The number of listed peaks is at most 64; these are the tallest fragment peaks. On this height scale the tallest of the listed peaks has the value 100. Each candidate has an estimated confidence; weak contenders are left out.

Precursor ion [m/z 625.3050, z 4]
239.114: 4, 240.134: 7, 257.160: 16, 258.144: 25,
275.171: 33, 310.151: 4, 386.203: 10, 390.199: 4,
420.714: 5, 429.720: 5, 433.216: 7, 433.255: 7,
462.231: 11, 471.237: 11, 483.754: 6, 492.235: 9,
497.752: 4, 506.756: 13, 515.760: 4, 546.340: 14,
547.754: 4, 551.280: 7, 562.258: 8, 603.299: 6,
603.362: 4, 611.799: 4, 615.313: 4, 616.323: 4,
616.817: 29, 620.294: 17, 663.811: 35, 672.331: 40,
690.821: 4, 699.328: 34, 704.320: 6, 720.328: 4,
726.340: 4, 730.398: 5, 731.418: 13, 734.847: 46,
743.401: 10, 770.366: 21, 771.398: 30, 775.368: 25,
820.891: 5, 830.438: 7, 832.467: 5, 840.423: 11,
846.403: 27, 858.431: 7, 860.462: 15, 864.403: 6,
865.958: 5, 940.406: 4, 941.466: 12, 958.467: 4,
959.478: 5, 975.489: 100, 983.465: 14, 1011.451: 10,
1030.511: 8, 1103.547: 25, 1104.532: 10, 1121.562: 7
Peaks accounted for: 433.216: y4+; 562.258: y5+ +E; 775.368: y8+ +GGV; 846.403: y9+ +A; 983.465: y10+ +H; 492.235: y10++; 620.294: y13++ +GAQ; 663.811: y14++ +S; 699.328: y15++ +A; 734.847: y16++ +A; 770.366: y17++ +A; 820.891: y18++ +T; 864.403: y19++ +S; 615.313: b5+; 672.331: b6+ +G; 771.398: b7+ +V; 386.203: b7++; 858.431: b8+ +S; 429.720: b8++; 959.478: b9+ +T; 1030.511: b10+ +A; 515.760: b10++; 551.280: b11++ +A; 547.754: y11-NH3++; 690.821: y15-NH3++; 726.340: y16-NH3++; 840.423: b8-H2O+; 420.714: b8-H2O++; 941.466: b9-H2O+; 471.237: b9-H2O++; 506.756: b10-H2O++; 743.401: a7+; 830.438: a8+
ID: RLESEGVSTAAASGAQHAGGVEGSNR [high, 99%]
Monoisotopic mass: 2497.1906 Da
Error: +0.1 ppm
Share of listed intensity explained: 53%
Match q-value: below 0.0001
Order not shown by the fragments: R1-E5, G14-Q16, G19-V21, G23-R26

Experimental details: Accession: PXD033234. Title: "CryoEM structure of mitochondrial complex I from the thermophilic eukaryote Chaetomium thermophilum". Sample species: Thermochaetoides thermophila. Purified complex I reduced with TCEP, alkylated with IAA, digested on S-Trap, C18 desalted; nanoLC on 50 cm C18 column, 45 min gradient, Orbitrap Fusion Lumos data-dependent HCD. Recorded for this sample: material: purified mitochondrial complex I. Proteins were subjected to digestion with trypsin. Fragmentation by HCD; spectra measured on Orbitrap Fusion Lumos.